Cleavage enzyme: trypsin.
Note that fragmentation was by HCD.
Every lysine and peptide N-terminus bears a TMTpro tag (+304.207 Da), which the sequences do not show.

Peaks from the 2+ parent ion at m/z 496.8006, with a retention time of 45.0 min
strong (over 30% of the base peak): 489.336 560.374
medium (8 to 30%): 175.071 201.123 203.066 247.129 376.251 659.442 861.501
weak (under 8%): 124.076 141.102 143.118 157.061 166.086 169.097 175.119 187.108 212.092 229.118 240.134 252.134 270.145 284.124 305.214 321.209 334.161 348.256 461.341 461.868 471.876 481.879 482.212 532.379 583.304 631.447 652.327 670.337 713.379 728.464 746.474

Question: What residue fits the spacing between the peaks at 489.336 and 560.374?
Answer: The gap comes to 71.038. The residue that fits is alanine (A), residue mass 71.037.

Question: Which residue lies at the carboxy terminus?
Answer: That is leucine or isoleucine (L/I).

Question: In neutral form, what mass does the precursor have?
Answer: M = (m/z − 1.00728) × 2 = 991.587 Da.

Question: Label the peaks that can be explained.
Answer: 560.374 b3; 489.336 b2; 659.442 b4; 203.066 SD internal; 376.251 b1; 247.129 y2; 175.071 SD-CO internal; 861.501 b6; 532.379 a3; 746.474 b5; 187.108 VS internal; 631.447 a4; 229.118 y2-H2O; 169.097 VS-H2O internal; 348.256 a1; 728.464 b5-H2O; 461.341 a2; 334.161 y3; 305.214 cleaved tag

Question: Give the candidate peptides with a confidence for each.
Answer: ALAVSDL [99%]

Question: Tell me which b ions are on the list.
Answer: b1, b2, b3, b4, b5 and b6.

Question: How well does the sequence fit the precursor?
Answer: Against the calculated m/z of 496.8010, the error is -0.8 ppm.